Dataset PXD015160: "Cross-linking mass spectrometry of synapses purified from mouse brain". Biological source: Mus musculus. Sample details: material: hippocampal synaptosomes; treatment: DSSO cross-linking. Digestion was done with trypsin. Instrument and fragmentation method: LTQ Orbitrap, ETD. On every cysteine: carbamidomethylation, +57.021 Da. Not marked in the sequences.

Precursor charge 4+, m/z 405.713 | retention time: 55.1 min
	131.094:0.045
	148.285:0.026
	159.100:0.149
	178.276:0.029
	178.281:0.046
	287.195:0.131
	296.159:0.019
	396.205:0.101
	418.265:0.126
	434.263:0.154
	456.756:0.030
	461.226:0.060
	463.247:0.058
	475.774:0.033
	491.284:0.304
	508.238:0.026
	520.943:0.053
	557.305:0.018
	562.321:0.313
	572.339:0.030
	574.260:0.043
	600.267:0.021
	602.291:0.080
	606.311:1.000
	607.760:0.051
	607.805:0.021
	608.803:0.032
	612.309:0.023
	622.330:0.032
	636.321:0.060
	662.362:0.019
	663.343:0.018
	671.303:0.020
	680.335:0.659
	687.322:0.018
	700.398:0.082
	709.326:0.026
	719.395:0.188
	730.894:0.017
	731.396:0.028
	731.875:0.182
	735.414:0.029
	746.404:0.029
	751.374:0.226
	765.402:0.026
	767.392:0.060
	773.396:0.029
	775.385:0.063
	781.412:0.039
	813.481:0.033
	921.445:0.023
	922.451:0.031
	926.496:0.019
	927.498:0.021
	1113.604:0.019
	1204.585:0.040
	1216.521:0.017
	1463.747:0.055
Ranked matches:
#1 VLTSGPQLHYDPHR [high, 99%]
Modifications: none
Monoisotopic mass: 1618.8216 Da
Explained intensity: 20%
Cleavages seen: 8 of 13
Organism: Mus musculus
Measured neutral mass: 1618.823 Da
Residues whose order the peaks leave open: V1-S4, G5-P6, D11-P12
Fragment assignments: {"159.100": "z1+", "296.159": "z2+", "418.265": "c4+", "461.226": "z7++", "475.774": "c9++", "508.238": "z4+", "557.305": "c10++", "572.339": "c6+", "602.291": "z10++", "663.343": "c12++", "671.303": "z5+", "687.322": "y5+", "700.398": "c7+", "731.875": "c13++", "813.481": "c8+", "921.445": "z7+", "922.451": "z7+H+", "1113.604": "c10+", "1204.585": "z10+H+"}